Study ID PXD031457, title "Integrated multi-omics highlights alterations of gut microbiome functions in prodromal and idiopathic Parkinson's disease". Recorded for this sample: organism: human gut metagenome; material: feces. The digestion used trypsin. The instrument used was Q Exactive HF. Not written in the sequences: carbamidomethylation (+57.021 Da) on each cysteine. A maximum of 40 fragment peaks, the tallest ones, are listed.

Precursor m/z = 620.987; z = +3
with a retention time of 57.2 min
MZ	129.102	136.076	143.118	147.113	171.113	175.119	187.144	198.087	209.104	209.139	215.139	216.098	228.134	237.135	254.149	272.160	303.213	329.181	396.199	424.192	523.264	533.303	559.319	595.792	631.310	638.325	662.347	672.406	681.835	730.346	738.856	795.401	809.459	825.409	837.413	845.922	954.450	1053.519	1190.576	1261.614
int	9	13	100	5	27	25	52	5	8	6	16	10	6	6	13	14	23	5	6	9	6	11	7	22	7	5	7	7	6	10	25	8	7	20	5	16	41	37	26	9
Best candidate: GITINSAHIEYETEKR - 99%
Mods: none
Formula: C80H129N23O28
Share of listed intensity explained: 71%
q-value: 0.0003
Neutral mass: 1859.939 Da
Stretches of unproven order: G1-I2, A7-I9, T13-E14
Peaks accounted for: [(136.076, "imm. Y"), (143.118, "a_2"), (171.113, "b_2"), (175.119, "y_1"), (187.144, "int(IT-CO)"), (209.104, "int(AH)"), (215.139, "int(IT)"), (228.134, "int(IN)"), (254.149, "b_3-H2O"), (272.160, "b_3"), (303.213, "y_2"), (329.181, "int(TIN)"), (533.303, "y_4"), (638.325, "y_10^2"), (662.347, "y_5"), (681.835, "y_11^2"), (730.346, "y_12-NH3^2"), (738.856, "y_12^2"), (795.401, "y_13^2"), (825.409, "y_6"), (837.413, "y_14-NH3^2"), (845.922, "y_14^2"), (954.450, "y_7")]